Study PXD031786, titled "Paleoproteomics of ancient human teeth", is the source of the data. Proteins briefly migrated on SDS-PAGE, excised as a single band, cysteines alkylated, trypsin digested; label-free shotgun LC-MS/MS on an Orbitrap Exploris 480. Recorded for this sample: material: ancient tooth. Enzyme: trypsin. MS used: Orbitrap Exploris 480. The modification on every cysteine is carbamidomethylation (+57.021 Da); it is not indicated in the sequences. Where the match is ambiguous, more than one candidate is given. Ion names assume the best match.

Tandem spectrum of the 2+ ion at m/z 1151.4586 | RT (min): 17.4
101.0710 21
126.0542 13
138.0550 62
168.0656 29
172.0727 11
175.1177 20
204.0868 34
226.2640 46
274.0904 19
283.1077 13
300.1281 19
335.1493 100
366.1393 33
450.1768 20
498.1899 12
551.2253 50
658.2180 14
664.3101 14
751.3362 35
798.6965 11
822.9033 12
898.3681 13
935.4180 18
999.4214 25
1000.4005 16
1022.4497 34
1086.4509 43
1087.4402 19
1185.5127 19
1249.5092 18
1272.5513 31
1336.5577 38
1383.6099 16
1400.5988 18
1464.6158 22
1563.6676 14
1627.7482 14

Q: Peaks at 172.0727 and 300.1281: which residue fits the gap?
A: gap=128.0554; residue=glutamine (Q); residue mass=128.0586

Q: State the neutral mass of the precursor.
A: Subtract 1.00728 from the m/z and multiply the result by 2: 2300.903 Da.

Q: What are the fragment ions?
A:
175.1177,y(1)
335.1493,y(2)
450.1768,y(3)
551.2253,y(4)
664.3101,y(5)
751.3362,y(6)
898.3681,y(7)
999.4214,y(8)
1086.4509,y(9)
1249.5092,y(10)
1336.5577,y(11)
1464.6158,y(12)
172.0727,b(2)
300.1281,b(3)
935.4180,y(8)-CH4SO
1022.4497,y(9)-CH4SO
1185.5127,y(10)-CH4SO
1272.5513,y(11)-CH4SO
1563.6676,y(13)-CH4SO
283.1077,b(3)-NH3
498.1899,b(5)-NH3
658.2180,b(6)-NH3
101.0710,immonium Q

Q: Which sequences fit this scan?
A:
  NGQTNCYQSYSTM(+15.99)SITDCR: firm, 99%

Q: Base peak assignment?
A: m/z 335.1493 = y(2); the last 2 residues (CR), charge 1+.

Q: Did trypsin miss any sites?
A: None.

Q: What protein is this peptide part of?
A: Ribonuclease pancreatic (RNASE1, P61823, Bos taurus), residues 93 to 111.